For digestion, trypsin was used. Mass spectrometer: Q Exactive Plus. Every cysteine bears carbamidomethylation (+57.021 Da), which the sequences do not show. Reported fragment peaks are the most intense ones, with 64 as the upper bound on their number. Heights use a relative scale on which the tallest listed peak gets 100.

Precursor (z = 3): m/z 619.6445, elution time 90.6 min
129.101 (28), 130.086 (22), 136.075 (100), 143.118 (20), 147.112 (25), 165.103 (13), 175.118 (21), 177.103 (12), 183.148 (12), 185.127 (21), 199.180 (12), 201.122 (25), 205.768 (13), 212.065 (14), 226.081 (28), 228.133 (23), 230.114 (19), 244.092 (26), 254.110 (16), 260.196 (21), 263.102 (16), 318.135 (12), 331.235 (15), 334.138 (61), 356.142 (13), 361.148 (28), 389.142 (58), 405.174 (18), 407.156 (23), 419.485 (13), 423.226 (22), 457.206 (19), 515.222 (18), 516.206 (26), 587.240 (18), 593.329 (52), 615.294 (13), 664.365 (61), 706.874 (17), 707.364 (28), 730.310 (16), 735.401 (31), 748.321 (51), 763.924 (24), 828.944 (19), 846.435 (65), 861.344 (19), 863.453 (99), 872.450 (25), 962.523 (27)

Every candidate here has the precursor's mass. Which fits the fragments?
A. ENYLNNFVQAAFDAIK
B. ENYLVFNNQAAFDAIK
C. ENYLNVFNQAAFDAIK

Answer: A

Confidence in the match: 0.99
Peak labels: [(136.075, "immonium Y"), (863.453, "y8"), (846.435, "y8-NH3"), (664.365, "y6"), (334.138, "internal AFD"), (389.142, "b3-H2O"), (593.329, "y5"), (748.321, "b6"), (735.401, "y7"), (129.101, "y1-H2O"), (226.081, "b2-H2O"), (962.523, "y9"), (244.092, "b2"), (147.112, "y1"), (228.133, "internal LN"), (407.156, "b3"), (423.226, "y8-H2O++"), (130.086, "y1-NH3"), (185.127, "internal AI"), (260.196, "y2"), (405.174, "internal AAFD"), (730.310, "b6-H2O"), (263.102, "internal FD"), (331.235, "y3")]